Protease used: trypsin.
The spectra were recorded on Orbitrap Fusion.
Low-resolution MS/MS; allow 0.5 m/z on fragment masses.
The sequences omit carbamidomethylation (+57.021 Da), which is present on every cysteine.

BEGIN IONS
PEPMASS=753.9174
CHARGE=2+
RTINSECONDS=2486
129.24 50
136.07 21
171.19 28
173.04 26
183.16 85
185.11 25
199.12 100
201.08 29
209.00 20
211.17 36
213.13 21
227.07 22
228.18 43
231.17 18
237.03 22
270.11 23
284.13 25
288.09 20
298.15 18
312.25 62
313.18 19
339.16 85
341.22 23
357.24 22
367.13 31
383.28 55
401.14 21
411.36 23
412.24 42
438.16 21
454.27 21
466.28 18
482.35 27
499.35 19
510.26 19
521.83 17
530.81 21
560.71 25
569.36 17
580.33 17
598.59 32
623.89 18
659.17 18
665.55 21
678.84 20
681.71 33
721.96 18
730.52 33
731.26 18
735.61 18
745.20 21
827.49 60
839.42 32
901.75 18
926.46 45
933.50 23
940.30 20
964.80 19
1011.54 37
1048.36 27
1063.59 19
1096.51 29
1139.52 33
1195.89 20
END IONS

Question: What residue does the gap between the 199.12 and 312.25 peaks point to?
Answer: The separation is 113.13, consistent with leucine or isoleucine (L/I) at residue mass 113.08.

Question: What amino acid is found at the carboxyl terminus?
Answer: Lysine (K).

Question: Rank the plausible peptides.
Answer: VVLVAVVGNEDGAHK (prob. 99%)

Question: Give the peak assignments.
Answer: [(284.13, "y(2) +HK"), (412.24, "y(4) +GA"), (827.49, "y(8)"), (926.46, "y(9) +V"), (1096.51, "y(11) +AV"), (598.59, "y(12) 2+ +V"), (199.12, "b(2) +VV"), (312.25, "b(3) +L"), (411.36, "b(4) +V"), (482.35, "b(5) +A"), (510.26, "y(5)-NH3"), (171.19, "a(2)"), (383.28, "a(4)"), (454.27, "a(5)"), (745.20, "precursor-H2O 2+")]

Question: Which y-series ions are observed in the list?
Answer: y2, y4, y8, y9, y11 and y12.

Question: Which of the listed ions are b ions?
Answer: b2, b3, b4 and b5.

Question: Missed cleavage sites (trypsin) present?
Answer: Missed cleavages: none.